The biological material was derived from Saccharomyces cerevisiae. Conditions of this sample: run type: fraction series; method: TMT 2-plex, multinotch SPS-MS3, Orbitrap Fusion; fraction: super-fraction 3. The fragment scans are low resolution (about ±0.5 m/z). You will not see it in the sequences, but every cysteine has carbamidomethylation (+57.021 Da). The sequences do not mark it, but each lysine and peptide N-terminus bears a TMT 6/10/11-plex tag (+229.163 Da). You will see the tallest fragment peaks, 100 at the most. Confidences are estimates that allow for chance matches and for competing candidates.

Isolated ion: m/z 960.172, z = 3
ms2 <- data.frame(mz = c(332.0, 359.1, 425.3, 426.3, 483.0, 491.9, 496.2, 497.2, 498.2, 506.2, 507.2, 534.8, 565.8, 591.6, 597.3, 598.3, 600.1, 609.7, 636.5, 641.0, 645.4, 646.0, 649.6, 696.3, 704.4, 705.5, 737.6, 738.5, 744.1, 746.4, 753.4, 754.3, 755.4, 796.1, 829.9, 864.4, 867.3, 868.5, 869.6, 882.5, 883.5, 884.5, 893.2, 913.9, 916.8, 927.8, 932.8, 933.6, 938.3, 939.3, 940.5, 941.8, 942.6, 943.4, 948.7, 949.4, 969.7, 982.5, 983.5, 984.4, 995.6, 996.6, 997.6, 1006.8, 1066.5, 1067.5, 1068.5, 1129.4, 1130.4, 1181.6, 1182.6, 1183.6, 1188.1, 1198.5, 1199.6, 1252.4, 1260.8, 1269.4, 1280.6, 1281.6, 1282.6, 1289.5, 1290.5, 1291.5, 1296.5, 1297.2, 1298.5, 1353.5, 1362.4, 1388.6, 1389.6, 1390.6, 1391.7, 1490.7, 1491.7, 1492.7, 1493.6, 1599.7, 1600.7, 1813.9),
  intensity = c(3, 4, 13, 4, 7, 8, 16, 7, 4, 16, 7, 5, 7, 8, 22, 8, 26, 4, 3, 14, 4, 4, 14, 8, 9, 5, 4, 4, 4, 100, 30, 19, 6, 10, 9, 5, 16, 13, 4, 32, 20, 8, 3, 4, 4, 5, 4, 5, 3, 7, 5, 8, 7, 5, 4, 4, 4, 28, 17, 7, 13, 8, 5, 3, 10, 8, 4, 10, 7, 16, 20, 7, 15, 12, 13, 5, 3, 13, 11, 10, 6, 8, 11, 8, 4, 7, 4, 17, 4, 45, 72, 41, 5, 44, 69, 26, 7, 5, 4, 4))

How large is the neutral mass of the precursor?
2877.494 Da, where the mass equals 3 times (m/z − 1.00728).

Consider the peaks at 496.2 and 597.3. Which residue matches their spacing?
A gap of 101.1 fits threonine (T), residue mass 101.0.

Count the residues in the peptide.
The peptide is 23 residues long.

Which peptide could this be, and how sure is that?
IYPTYDFCVPIVDAIEGVTHALR 0.99

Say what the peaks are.
359.1	y3
496.2	y4
597.3	y5
696.3	y6
753.4	y7
882.5	y8
995.6	y9
1066.5	y10
1181.6	y11
591.6	y11^2
1280.6	y12
641.0	y12^2
1490.7	y14
746.4	y14^2
506.2	b2
704.4	b4
867.3	b5
982.5	b6
1289.5	b8
1388.6	b9
1260.8	b20^2
864.4	y8-18
1129.4	b7 or y20-18^2
497.2	y4 iso1
507.2	b2 iso1
598.3	y5 iso1
705.5	b4 iso1
883.5	y8 iso1
983.5	b6 iso1
996.6	y9 iso1
1067.5	y10 iso1
1281.6	y12 iso1